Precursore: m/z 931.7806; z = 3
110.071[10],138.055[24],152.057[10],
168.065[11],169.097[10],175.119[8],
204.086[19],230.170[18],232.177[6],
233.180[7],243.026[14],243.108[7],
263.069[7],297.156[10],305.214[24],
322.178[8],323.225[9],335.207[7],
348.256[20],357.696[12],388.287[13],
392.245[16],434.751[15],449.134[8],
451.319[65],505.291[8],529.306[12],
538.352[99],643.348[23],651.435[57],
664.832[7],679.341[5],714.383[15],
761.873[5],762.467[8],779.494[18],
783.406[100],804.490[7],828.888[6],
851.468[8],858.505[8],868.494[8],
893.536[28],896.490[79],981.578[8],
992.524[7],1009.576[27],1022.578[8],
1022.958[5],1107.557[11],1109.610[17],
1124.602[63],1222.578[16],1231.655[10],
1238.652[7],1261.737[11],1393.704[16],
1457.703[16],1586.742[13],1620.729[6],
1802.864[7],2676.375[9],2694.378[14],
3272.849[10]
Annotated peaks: y1 (451.319) | y2 (538.352) | y3 (651.435) | y4 (779.494) | y5 (893.536) | y6 (1022.578) | y7 (1109.610) | y8 (1238.652) | b1 (392.245) | b2 (529.306) | b3 (643.348) | b3²⁺ (322.178) | b4 (714.383) | b4²⁺ (357.696) | b7 (1107.557) | b8 (1222.578) | y4-NH3 (762.467) | b5-H3PO4 (783.406) | b6-H3PO4 (896.490) | b7-H3PO4 (1009.576) | b7-H3PO4²⁺ (505.291) | b8-H3PO4 (1124.602) | b10-H3PO4²⁺ (664.832) | b11-H3PO4 (1457.703) | b12-H3PO4 (1586.742) | b12-CH4SO (1620.729) | b16-H3PO4²⁺ (1022.958) | internal-NQ (243.108) | internal-DM(+15.99) (263.069) | internal-DM(+15.99)GE (449.134) | immonium H (110.071) | tag ion (305.214)
Ranked matches: {"(+304.21)-SHNAS(+79.97)IIDM(+15.99)GEESENQLSK(+304.21)": 0.99}
Cleavages seen: 14 of 18
From protein: Calcium-dependent secretion activator 1 (Cadps, Q62717)
Protein positions: 371-389
Taxon: Rattus norvegicus
Observed mass: 2792.320 Da
Order not shown by the fragments: S5-I7, M9-E11

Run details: Species sampled: Rattus norvegicus. Experimental condition: material: hippocampus; time: aged (70 weeks old at start); extract: phosphopeptide enrichment; tmt mix: ethanol gavage and water gavage rats; fraction: 5. enzyme=trypsin. The experiment used Q Exactive HF as its mass spectrometer.